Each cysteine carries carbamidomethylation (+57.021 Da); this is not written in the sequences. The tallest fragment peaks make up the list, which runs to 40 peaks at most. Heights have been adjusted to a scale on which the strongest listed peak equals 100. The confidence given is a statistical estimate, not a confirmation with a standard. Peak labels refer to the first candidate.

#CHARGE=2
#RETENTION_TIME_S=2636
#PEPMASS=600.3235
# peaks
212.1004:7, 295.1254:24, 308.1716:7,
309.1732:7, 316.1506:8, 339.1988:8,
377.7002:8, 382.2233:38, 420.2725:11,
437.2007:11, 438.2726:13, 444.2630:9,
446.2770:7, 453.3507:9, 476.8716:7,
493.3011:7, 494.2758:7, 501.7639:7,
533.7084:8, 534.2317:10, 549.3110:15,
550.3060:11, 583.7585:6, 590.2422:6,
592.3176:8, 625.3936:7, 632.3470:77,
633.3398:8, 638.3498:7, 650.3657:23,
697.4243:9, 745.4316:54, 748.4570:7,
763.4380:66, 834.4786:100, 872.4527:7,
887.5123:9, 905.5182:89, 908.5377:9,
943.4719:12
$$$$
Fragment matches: 295.1254 is y2 | 308.1716 is b3 | 382.2233 is b7++ | 437.2007 is y4 | 444.2630 is b9-H2O++ | 549.3110 is b5 | 632.3470 is b6-H2O | 633.3398 is b6-NH3 | 650.3657 is b6 | 745.4316 is b7-H2O | 763.4380 is b7 | 834.4786 is b8 | 887.5123 is b9-H2O | 905.5182 is b9
Candidate sequences:
- HAVLQTLAAFE (prob. 99%)
Modifications: none | Formula: C55H86N14O16 | Monoisotopic mass: 1198.6346 Da | Mass error: -1.8 ppm | Matched intensity: 71% | Protein: Serine-pyruvate aminotransferase (CCNA_02687, A0A0H3CB84) | Protein positions: 392-402 | Organism: Caulobacter vibrioides | Precursor neutral mass: 1198.632 Da | Cleavage: one end was not made by the enzyme | Order not fixed by the main ion series: H1-V3, L4-Q5, F10-E11

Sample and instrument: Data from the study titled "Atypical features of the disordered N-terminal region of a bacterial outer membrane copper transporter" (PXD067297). Species sampled: Caulobacter vibrioides NA1000. Sample conditions: strain: NA1000; medium: PYE. Proteolytic enzyme: trypsin. The instrument was timsTOF Pro.